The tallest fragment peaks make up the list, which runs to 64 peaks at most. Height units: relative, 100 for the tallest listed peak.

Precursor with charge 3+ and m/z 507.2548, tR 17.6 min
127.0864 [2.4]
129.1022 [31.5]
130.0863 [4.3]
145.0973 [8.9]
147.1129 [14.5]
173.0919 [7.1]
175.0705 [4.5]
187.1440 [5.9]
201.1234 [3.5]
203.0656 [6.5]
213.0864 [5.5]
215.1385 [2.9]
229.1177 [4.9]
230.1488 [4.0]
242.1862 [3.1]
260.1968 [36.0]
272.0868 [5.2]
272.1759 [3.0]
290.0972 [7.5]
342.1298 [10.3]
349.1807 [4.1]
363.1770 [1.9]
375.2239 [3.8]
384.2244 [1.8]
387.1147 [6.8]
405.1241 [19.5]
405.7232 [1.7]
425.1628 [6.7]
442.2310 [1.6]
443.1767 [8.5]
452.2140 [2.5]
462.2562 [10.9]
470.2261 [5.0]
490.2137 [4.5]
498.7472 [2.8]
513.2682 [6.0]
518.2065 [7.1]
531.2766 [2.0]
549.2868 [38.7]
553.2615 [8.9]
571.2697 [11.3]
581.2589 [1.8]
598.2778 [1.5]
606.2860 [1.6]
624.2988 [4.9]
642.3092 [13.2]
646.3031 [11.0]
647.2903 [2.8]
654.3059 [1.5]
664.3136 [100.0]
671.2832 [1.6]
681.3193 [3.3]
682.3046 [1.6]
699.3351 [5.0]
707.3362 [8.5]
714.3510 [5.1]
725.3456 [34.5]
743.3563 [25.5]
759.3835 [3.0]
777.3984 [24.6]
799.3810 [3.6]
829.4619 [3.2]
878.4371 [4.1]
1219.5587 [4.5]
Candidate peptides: {"ATKPDETLDSSDIK": "99%"}
Chemical formula: C63H106N16O27
Bond coverage: 11 of 13
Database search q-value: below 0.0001
Protein's organism: Sordaria macrospora
Precursor neutral mass: 1518.743 Da
Identified fragments:
127.0864 [2.4] (?)
129.1022 [31.5] (y1-H2O)
130.0863 [4.3] (y1-NH3)
145.0973 [8.9] (a2)
147.1129 [14.5] (y1)
173.0919 [7.1] (b2)
175.0705 [4.5] (int. SS)
187.1440 [5.9] (int. TL-CO)
201.1234 [3.5] (int. LD-CO)
203.0656 [6.5] (int. DS)
213.0864 [5.5] (int. PD)
215.1385 [2.9] (int. TL)
229.1177 [4.9] (int. LD)
230.1488 [4.0] (int. TK)
242.1862 [3.1] (y2-H2O)
260.1968 [36.0] (y2)
272.0868 [5.2] (int. DSS-H2O)
272.1759 [3.0] (?)
290.0972 [7.5] (int. DSS)
342.1298 [10.3] (int. PDE)
349.1807 [4.1] (?)
363.1770 [1.9] (b7-H2O^2)
375.2239 [3.8] (y3)
384.2244 [1.8] (?)
387.1147 [6.8] (?)
405.1241 [19.5] (int. DSSD)
405.7232 [1.7] (?)
425.1628 [6.7] (?)
442.2310 [1.6] (int. TKPD)
443.1767 [8.5] (int. PDET)
452.2140 [2.5] (?)
462.2562 [10.9] (y4)
470.2261 [5.0] (int. KPDE)
490.2137 [4.5] (?)
498.7472 [2.8] (?)
513.2682 [6.0] (b5)
518.2065 [7.1] (?)
531.2766 [2.0] (y5-H2O)
549.2868 [38.7] (y5)
553.2615 [8.9] (?)
571.2697 [11.3] (?)
581.2589 [1.8] (?)
598.2778 [1.5] (?)
606.2860 [1.6] (?)
624.2988 [4.9] (b6-H2O)
642.3092 [13.2] (b6)
646.3031 [11.0] (y6-H2O)
647.2903 [2.8] (y6-NH3)
654.3059 [1.5] (?)
664.3136 [100.0] (y6)
671.2832 [1.6] (int. PDETLD)
681.3193 [3.3] (?)
682.3046 [1.6] (?)
699.3351 [5.0] (?)
707.3362 [8.5] (?)
714.3510 [5.1] (?)
725.3456 [34.5] (b7-H2O)
743.3563 [25.5] (b7)
759.3835 [3.0] (y7-H2O)
777.3984 [24.6] (y7)
799.3810 [3.6] (?)
829.4619 [3.2] (?)
878.4371 [4.1] (?)
1219.5587 [4.5] (y11)

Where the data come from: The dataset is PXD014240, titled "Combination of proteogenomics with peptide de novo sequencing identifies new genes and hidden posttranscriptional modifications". Organism of origin: Sordaria macrospora. Experimental condition: strain: R19027 (wild type); genotype: wild type; genome: PRJNA391581; material: mycelium; time: 7 days; medium: BMM liquid medium; method: trypsin digestion, pH 8. The digest was prepared with trypsin.